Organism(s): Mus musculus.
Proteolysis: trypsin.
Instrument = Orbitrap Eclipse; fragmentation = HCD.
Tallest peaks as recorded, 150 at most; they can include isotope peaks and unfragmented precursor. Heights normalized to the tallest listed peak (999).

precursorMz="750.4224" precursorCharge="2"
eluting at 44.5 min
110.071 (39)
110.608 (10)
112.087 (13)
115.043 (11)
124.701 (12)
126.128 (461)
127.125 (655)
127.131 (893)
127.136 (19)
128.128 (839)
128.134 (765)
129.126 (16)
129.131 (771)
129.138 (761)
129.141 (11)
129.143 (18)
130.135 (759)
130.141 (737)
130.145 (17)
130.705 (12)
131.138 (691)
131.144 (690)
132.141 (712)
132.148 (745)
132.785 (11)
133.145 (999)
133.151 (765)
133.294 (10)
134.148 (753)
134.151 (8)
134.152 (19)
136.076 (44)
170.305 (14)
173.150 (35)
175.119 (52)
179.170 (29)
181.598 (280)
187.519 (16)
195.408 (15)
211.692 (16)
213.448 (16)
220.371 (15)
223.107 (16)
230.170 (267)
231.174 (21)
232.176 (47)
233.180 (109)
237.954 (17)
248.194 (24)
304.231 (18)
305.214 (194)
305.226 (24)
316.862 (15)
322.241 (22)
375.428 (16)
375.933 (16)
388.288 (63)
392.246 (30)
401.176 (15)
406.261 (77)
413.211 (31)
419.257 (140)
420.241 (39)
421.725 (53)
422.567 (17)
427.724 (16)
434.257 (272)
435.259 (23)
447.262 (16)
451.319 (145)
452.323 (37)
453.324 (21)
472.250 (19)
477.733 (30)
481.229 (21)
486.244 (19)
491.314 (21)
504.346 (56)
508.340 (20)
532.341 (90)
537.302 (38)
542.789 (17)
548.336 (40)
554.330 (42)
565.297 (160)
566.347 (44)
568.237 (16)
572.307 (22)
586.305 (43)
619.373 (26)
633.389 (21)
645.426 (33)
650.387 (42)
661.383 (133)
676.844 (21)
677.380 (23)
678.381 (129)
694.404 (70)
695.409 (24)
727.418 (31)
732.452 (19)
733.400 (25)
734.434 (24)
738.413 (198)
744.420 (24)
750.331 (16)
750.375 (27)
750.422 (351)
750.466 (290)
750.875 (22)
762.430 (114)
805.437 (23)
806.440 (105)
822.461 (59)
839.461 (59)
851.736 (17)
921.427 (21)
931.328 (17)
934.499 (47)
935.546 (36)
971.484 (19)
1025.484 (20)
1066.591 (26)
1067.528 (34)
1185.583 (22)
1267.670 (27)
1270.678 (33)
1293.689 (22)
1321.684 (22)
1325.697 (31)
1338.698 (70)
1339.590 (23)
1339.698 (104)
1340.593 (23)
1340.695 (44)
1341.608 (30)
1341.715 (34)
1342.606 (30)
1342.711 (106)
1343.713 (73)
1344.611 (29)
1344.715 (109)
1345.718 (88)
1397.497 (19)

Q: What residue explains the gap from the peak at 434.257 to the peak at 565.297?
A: Measured gap 131.040 versus residue mass 131.040: a match to methionine (M).

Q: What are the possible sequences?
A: [TMTpro]-EMLQQS[Formyl]K[TMTpro] (90%)

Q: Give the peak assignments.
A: tag reporter = 126.13, tag reporter = 127.13, tag reporter = 127.13, tag reporter = 127.14, tag reporter = 128.13, tag reporter = 128.13, tag reporter = 129.13, tag reporter = 129.13, tag reporter = 129.14, tag reporter = 129.14, tag reporter = 129.14, tag reporter = 130.14, tag reporter = 130.14, tag reporter = 130.15, tag reporter = 131.14, tag reporter = 131.14, tag reporter = 132.14, tag reporter = 132.15, tag reporter = 133.15, tag reporter = 133.15, tag reporter = 134.15, tag reporter = 134.15, tag reporter = 134.15, whole tag = 305.21, a1 = 406.26, b1 = 434.26, b1 isotope = 435.26, y1 = 451.32, y1 isotope = 452.32, y1 2nd isotope = 453.32, a2 = 537.30, y2-H2O = 548.34, b2 = 565.30, y2 = 566.35, a3 = 650.39, y3-NH3 = 677.38, b3 = 678.38, y3 = 694.40, y3 isotope = 695.41, parent^2+ = 750.42, y4-NH3 = 805.44, b4 = 806.44, y4 = 822.46, b5 = 934.50, y5 = 935.55, y6 = 1066.59

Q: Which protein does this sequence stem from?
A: Heat shock protein HSP 90-alpha (Hsp90aa1, P07901), residues 402 to 408 (not unique: other genes encoding it, 1).

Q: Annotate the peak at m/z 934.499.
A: The signal at m/z 934.499 corresponds to b5, namely the first 5 residues (EMLQQ), charge 1+.

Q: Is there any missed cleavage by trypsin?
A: No, none.